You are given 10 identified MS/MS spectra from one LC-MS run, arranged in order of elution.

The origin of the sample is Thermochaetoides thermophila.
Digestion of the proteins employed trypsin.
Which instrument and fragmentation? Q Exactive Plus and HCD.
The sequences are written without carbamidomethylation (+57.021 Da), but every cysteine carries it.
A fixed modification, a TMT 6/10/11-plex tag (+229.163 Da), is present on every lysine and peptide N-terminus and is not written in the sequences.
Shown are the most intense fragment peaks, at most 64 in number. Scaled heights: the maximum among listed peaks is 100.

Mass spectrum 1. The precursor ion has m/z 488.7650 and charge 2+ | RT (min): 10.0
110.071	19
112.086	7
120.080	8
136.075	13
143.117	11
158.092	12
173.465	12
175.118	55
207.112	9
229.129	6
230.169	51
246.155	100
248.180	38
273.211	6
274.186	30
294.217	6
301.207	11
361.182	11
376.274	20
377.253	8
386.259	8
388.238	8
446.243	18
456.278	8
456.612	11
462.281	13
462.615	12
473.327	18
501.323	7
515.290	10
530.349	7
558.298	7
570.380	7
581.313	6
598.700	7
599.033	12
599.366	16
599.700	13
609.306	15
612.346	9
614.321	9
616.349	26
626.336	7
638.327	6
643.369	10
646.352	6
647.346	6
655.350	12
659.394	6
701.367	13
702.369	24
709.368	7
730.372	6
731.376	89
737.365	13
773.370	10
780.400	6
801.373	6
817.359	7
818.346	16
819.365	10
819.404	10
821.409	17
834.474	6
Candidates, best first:
  ASLDDAR (98%)
Mods: only the fixed ones
Protein: MICOS complex subunit MIC60 (CTHT_0073820, G0SHY5)
Annotation: 112.086: imm R-NH3; 158.092: y1-NH3; 175.118: y1; 229.129: y2-NH3; 230.169: intact tag; 246.155: y2; 273.211: a1; 301.207: b1; 361.182: y3; 388.238: b2; 473.327: a3; 501.323: b3; 616.349: b4; 731.376: b5

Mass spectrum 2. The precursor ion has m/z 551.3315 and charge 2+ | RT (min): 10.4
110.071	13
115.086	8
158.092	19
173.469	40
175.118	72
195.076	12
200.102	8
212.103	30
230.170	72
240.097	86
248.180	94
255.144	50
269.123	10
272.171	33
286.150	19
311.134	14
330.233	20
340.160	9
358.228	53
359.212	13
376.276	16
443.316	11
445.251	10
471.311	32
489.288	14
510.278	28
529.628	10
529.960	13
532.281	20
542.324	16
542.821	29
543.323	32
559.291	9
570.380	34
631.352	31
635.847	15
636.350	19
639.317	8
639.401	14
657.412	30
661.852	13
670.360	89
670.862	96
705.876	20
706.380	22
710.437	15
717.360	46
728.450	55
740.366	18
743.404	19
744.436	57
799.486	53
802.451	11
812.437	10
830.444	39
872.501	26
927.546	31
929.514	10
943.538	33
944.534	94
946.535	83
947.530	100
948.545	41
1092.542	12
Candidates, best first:
  QIVSAAQR (99%)
Mods: only the fixed ones
Protein: t-SNARE coiled-coil homology domain-containing protein (CTHT_0011500, G0S0W7)
Annotation: 158.092: y1-NH3; 175.118: y1; 230.170: intact tag; 286.150: y2-NH3; 330.233: a1; 358.228: b1; 443.316: a2; 445.251: y4; 471.311: b2; 532.281: y5; 542.324: precursor-H2O++; 542.821: precursor-NH3++; 543.323: precursor-NH3++ isotope; 570.380: b3; 631.352: y6; 639.401: b4-H2O; 657.412: b4; 710.437: b5-H2O; 728.450: b5; 744.436: y7; 799.486: b6; 927.546: b7

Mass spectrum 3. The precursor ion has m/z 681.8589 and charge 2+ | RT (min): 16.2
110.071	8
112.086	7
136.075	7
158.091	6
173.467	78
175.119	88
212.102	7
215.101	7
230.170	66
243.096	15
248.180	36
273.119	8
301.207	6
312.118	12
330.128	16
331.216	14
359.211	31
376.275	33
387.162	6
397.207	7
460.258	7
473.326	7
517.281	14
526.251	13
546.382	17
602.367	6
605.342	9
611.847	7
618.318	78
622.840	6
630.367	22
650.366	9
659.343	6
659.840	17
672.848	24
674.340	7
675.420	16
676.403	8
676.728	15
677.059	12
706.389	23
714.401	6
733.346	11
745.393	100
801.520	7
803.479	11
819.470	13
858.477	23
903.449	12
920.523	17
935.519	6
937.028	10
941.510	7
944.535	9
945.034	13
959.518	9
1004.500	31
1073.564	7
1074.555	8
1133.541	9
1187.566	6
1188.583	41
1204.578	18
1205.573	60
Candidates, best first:
  ETGIDLTNDR (99%)
Mods: only the fixed ones
Protein: Iron-sulfur cluster biogenesis chaperone, mitochondrial (CTHT_0033740, G0S5V3)
Annotation: 112.086: imm R-NH3; 158.091: y1-NH3; 175.119: y1; 230.170: intact tag; 273.119: y2-NH3; 331.216: a1; 359.211: b1; 387.162: y3-NH3; 460.258: b2; 517.281: b3; 602.367: a4; 618.318: y5; 630.367: b4; 672.848: precursor-H2O++; 733.346: y6; 745.393: b5; 858.477: b6; 903.449: y8; 941.510: b7-H2O; 959.518: b7; 1004.500: y9; 1073.564: b8; 1188.583: b9

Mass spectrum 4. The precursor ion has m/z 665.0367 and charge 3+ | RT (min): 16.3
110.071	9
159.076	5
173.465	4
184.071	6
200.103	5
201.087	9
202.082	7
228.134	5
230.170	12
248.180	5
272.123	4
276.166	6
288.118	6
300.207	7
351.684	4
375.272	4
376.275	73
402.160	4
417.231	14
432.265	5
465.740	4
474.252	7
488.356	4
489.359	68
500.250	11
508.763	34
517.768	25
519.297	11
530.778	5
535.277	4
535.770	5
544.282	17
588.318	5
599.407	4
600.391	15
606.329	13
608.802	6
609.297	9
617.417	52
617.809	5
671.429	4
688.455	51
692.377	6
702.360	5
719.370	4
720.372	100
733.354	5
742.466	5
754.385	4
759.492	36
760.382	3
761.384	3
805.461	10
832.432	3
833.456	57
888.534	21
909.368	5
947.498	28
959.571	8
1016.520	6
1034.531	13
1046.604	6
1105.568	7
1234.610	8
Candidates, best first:
  TTSSNINSAEAAQLK (99%)
Mods: only the fixed ones
Protein: leucine--tRNA ligase (CTHT_0015400, G0S1Z5)
Annotation: 159.076: internal SA; 184.071: internal SN-H2O; 200.103: internal AQ; 201.087: internal AE; 202.082: internal SN; 228.134: internal NI; 230.170: intact tag; 272.123: internal AEA; 288.118: internal SAE; 376.275: y1; 402.160: internal NSAE; 432.265: b2; 489.359: y2; 519.297: b3; 588.318: b4-H2O; 599.407: y3-H2O; 600.391: y3-NH3; 606.329: b4; 617.417: y3; 671.429: y4-NH3; 688.455: y4; 692.377: a5; 702.360: b5-H2O; 720.372: b5; 742.466: y5-NH3; 759.492: y5; 805.461: a6; 833.456: b6; 888.534: y6; 947.498: b7; 959.571: y7; 1016.520: b8-H2O; 1034.531: b8; 1046.604: y8; 1105.568: b9; 1234.610: b10

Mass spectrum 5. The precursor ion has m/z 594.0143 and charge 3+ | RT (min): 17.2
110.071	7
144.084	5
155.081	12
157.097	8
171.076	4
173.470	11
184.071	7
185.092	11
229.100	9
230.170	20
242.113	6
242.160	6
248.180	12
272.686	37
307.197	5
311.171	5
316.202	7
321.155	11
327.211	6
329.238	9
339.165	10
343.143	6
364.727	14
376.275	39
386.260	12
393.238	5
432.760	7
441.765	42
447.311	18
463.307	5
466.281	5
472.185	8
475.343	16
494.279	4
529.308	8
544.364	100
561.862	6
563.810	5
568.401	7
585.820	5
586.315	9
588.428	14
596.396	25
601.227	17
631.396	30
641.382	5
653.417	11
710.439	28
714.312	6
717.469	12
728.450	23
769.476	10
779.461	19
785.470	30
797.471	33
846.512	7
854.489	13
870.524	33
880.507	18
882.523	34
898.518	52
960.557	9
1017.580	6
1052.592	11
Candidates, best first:
  VGPIGGSTPGPSPAK (99%)
Mods: only the fixed ones
Protein: Uncharacterized protein (CTHT_0005880, G0RY93)
Annotation: 155.081: internal GP; 157.097: internal PS-CO; 185.092: internal PS; 230.170: intact tag; 242.113: internal GPS; 272.686: y3++; 307.197: y4-H2O++; 316.202: y4++; 329.238: b1; 339.165: internal PGPS; 364.727: y5++; 376.275: y1; 386.260: b2; 393.238: y6++; 432.760: y7-H2O++; 441.765: y7++; 447.311: y2; 544.364: y3; 568.401: a4; 596.396: b4; 631.396: y4; 653.417: b5; 710.439: b6; 728.450: y5; 769.476: a7; 779.461: b7-H2O; 785.470: y6; 797.471: b7; 870.524: a8; 880.507: b8-H2O; 882.523: y7; 898.518: b8; 1052.592: b10

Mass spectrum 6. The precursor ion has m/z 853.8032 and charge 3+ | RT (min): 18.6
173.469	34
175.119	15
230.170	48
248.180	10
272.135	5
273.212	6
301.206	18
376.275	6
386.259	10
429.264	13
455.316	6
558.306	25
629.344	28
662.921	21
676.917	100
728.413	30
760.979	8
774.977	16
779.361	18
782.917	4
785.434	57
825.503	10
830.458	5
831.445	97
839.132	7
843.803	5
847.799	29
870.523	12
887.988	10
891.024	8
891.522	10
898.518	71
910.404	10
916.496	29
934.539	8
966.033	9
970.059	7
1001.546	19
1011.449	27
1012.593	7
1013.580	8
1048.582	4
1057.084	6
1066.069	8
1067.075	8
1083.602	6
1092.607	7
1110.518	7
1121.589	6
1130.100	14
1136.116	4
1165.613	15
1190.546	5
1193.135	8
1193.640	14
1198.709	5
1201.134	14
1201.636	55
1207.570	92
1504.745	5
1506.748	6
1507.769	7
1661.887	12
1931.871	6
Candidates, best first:
  AQEAVGLPKPVTMSASSASNR (99%)
Mods: only the fixed ones
Protein: GDP-mannose transporter (CTHT_0023930, G0S534)
Annotation: 175.119: y1; 230.170: intact tag; 272.135: y2-NH3; 273.212: a1; 301.206: b1; 429.264: b2; 455.316: internal PK; 558.306: b3; 629.344: b4; 676.917: b9++; 728.413: b5; 774.977: b11++; 779.361: y8; 782.917: y13++; 785.434: b6; 825.503: b12++; 831.445: y14++; 847.799: precursor-H2O+++; 870.523: a7; 887.988: y15++; 891.024: b13++; 891.522: b13++ isotope; 898.518: b7; 910.404: y9; 916.496: y16++; 934.539: b14++; 966.033: y17++; 970.059: b15++; 1001.546: y18++; 1011.449: y10; 1013.580: b16++; 1048.582: b17-NH3++; 1057.084: b17++; 1066.069: y19++; 1083.602: b18-H2O++; 1092.607: b18++; 1110.518: y11; 1121.589: y20-NH3++; 1130.100: y20++; 1136.116: b19++; 1190.546: y12-NH3; 1193.135: b20++; 1193.640: b20++ isotope; 1207.570: y12; 1661.887: y14

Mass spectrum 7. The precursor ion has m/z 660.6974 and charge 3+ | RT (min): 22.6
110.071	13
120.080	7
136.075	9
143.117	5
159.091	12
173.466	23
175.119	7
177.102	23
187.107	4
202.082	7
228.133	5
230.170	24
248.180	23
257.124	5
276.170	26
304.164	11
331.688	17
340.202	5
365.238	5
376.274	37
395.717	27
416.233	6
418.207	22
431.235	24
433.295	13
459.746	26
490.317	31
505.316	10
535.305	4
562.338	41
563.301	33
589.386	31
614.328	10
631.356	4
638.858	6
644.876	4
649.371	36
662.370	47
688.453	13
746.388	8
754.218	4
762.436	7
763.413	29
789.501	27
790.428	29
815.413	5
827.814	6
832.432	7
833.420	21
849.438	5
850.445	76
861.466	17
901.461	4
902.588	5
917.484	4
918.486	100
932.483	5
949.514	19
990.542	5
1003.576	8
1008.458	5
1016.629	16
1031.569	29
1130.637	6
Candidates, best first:
  DAFVQAGLVSNSGEK (99%)
Mods: only the fixed ones
Protein: RWD domain-containing protein (CTHT_0029270, G0S839)
Annotation: 120.080: imm F; 187.107: internal VS; 202.082: internal SN; 228.133: internal VQ; 230.170: intact tag; 257.124: internal QAG; 376.274: y1; 416.233: b2; 505.316: y2; 535.305: a3; 562.338: y3; 563.301: b3; 631.356: y4-H2O; 649.371: y4; 662.370: b4; 746.388: y5-NH3; 762.436: a5; 763.413: y5; 790.428: b5; 832.432: y6-H2O; 833.420: y6-NH3; 850.445: y6; 861.466: b6; 901.461: b7-NH3; 918.486: b7; 932.483: y7-NH3; 949.514: y7; 990.542: precursor++; 1003.576: a8; 1031.569: b8; 1130.637: b9

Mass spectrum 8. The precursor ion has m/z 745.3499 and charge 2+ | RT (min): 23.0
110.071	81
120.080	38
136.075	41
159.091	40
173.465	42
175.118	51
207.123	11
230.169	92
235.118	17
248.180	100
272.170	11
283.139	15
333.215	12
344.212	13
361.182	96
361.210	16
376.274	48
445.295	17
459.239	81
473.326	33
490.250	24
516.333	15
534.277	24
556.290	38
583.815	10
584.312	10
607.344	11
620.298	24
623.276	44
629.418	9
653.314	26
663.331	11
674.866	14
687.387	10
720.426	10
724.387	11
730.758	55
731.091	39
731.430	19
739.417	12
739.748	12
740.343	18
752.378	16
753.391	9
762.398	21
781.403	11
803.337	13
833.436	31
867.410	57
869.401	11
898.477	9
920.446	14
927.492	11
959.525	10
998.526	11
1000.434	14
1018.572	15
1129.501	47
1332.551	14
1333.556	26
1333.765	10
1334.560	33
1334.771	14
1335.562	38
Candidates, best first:
  MEYVDFDGER (90%)
Mods: only the fixed ones
Protein: AAA+ ATPase domain-containing protein (CTHT_0074170, G0SI18)
Annotation: 120.080: imm F; 136.075: imm Y; 175.118: y1; 230.169: intact tag; 333.215: a1; 361.182: y3; 361.210: b1; 490.250: b2; 623.276: y5; 653.314: b3; 724.387: a4; 752.378: b4; 867.410: b5; 1000.434: y8; 1129.501: b7

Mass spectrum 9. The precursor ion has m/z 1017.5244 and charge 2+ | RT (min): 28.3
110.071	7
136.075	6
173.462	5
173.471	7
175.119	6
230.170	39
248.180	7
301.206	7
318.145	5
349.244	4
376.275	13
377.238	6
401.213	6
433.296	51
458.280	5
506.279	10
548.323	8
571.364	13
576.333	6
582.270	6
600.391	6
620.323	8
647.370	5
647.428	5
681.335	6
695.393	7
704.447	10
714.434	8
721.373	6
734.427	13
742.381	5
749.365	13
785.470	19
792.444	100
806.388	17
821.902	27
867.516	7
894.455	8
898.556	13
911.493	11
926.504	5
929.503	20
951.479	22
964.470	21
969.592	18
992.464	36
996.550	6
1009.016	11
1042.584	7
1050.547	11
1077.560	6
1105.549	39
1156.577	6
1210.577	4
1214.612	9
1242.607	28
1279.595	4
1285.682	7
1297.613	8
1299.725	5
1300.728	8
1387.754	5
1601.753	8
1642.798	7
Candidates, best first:
  FENEGWLHPFDGK (99%)
Mods: only the fixed ones
Protein: Peptidyl-tRNA hydrolase-like protein (CTHT_0015900, G0S241)
Annotation: 110.071: imm H; 230.170: intact tag; 349.244: a1; 376.275: y1; 377.238: b1; 433.296: y2; 506.279: b2; 548.323: y3; 620.323: b3; 695.393: y4; 721.373: a4; 749.365: b4; 792.444: y5; 806.388: b5; 911.493: y6-H2O; 929.503: y6; 964.470: a6; 992.464: b6; 1009.016: precursor-NH3++; 1042.584: y7; 1077.560: a7; 1105.549: b7; 1214.612: a8; 1242.607: b8; 1285.682: y9; 1601.753: b11

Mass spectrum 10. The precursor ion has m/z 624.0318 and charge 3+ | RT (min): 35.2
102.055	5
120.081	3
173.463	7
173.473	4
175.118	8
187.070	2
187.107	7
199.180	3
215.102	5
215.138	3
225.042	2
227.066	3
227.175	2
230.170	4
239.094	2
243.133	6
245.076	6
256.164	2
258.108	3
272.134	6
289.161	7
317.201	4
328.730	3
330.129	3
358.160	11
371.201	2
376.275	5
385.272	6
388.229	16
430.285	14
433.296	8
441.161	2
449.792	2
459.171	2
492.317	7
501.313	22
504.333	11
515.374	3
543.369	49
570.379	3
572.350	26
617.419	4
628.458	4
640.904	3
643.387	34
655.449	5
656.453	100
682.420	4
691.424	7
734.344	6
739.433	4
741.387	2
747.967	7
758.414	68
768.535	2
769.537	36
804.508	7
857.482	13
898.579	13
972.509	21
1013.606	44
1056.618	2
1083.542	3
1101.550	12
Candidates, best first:
  SILLLEDVDAALVNR (99%)
Mods: only the fixed ones
Protein: Putative mitochondrial chaperone protein (CTHT_0056430, G0SC96)
Annotation: 102.055: imm E; 175.118: y1; 187.070: internal DA; 187.107: internal DV-CO; 199.180: internal IL-CO; 215.102: internal DV; 215.138: internal LE-CO; 227.066: internal ED-H2O; 227.175: internal IL; 230.170: intact tag; 243.133: internal LE; 245.076: internal ED; 256.164: internal AAL; 258.108: internal DAA; 272.134: y2-NH3; 289.161: y2; 317.201: b1; 330.129: internal DVD; 358.160: internal LED; 371.201: y3-NH3; 388.229: y3; 430.285: b2; 459.171: internal EDVD; 501.313: y4; 515.374: a3; 543.369: b3; 572.350: y5; 628.458: a4; 643.387: y6; 656.453: b4; 741.387: y7-NH3; 758.414: y7; 769.537: b5; 857.482: y8; 898.579: b6; 972.509: y9; 1013.606: b7; 1083.542: y10-H2O; 1101.550: y10